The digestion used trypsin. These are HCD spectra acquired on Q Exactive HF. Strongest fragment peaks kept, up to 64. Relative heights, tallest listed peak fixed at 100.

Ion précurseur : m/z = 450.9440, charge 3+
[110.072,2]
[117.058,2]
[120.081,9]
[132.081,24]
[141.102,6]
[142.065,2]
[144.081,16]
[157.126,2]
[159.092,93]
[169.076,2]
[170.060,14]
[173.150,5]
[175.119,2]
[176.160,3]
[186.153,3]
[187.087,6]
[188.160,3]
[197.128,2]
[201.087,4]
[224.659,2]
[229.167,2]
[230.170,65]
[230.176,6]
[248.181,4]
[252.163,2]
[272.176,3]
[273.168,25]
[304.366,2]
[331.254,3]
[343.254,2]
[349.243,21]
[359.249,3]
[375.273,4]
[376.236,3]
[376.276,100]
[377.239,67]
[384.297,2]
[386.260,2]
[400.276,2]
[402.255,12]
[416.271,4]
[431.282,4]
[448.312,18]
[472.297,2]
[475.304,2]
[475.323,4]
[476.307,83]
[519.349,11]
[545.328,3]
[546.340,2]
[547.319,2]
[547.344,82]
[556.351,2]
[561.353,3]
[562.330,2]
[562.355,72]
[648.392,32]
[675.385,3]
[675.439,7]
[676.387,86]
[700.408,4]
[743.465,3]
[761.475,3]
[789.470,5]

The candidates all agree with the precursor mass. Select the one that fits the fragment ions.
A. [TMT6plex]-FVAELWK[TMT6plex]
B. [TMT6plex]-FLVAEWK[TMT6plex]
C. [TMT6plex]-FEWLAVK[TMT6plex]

The peptide is [TMT6plex]-FVAELWK[TMT6plex] (A).

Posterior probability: 0.99
Annotation:
376.276 y(1)
159.092 immonium W
676.387 b(4)
476.307 b(2)
547.344 b(3)
562.355 y(2)
377.239 b(1)
230.170 tag ion
648.392 a(4)
273.168 y(2)-NH3(2+)
349.243 a(1)
448.312 a(2)
519.349 a(3)
120.081 immonium F
675.439 y(3)
789.470 b(5)
201.087 internal AE
359.249 y(1)-NH3
761.475 a(5)
545.328 y(2)-NH3